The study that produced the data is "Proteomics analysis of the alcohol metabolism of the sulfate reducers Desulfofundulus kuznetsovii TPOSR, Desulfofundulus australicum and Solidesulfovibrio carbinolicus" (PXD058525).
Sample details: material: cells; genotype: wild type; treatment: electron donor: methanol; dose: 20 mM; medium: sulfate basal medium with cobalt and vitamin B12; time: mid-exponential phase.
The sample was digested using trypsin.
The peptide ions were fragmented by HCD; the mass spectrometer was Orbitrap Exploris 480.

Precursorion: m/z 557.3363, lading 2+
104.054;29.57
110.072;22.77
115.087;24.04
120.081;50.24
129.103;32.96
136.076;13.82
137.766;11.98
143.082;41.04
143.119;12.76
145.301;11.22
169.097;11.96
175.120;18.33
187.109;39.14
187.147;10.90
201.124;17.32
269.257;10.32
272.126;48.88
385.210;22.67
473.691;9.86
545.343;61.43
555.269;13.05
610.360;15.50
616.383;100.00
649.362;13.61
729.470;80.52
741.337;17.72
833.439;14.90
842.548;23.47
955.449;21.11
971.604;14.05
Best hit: AAELIAGLISR
Confidence: 99%
Monoisotopic mass: 1112.6554 Da | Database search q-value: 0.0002 | Source protein: Sigma-54-dependent Fis family transcriptional regulator (C3Y92_01215, A0A4P6HFK0) | Position in protein: 145-155
Peaks accounted for:
ion	m/z
a(2)	115.087
b(2)	143.082
y(1)	175.120
int(IS)	201.124
b(3)	272.126
b(4)	385.210
y(5)	545.343
y(6)	616.383
y(7)	729.470
y(8)	842.548
y(9)	971.604